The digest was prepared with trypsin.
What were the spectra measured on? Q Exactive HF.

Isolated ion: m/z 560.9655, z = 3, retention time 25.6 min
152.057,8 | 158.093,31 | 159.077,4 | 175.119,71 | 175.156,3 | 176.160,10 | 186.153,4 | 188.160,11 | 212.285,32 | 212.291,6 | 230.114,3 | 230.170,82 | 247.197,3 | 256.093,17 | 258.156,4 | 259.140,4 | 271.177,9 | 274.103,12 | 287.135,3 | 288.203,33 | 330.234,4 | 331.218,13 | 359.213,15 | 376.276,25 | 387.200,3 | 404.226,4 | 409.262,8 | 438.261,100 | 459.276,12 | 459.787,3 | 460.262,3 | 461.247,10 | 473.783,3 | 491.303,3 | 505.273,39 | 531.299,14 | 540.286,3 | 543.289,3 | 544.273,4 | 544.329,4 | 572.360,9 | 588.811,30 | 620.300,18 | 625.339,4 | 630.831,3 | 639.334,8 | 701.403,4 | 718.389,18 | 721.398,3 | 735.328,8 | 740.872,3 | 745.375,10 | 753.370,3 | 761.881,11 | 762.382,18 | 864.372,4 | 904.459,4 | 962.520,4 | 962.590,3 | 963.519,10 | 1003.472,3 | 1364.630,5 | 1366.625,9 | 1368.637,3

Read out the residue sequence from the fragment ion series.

The precursor at m/z 560.9655, charge 3+, has a neutral mass of 1679.875 Da.

y ladder, starting at 19.018 for water plus a proton, read from the C-terminus:
y1 175.119: +156.101 = R
y 404.226: +229.107 = maybe Q + T; order not shown
y 505.273: +101.047 = T
y 620.300: +115.027 = D
y 735.328: +115.028 = D
y 864.372: +129.044 = E
Step from the last y ion to MH+: 816.51 = an unresolved gap

Series: b; read from: N-terminus; start: a proton (1.007):
b1 359.213: +358.206 = E with the terminal +229.16
b2 460.262: +101.049 = T

Given the precursor mass, the b ion at 460.262 and the y ion at 864.372 break bonds that are 357.26 apart: K(+229.16)

From these steps alone: [TMT6plex]-ETK[TMT6plex]EDDT[229.107]R.

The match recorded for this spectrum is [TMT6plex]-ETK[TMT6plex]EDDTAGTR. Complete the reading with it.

229.107: AGT, 229.106 by calculation
Its calculated mass is 1679.873 Da, and the precursor gives 1679.875.

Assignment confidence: almost certain, 99%
Marked peaks:
  158.093 y1-NH3
  175.119 y1
  230.114 int. TAG
  230.170 whole tag
  258.156 y2-H2O
  259.140 y2-NH3
  331.218 a1
  359.213 b1
  387.200 y4-NH3
  404.226 y4
  409.262 b3^2+
  460.262 b2
  473.783 b4^2+
  505.273 y5
  531.299 b5^2+
  588.811 b6^2+
  620.300 y6
  639.334 b7^2+
  735.328 y7
  745.375 b10-NH3^2+
  864.372 y8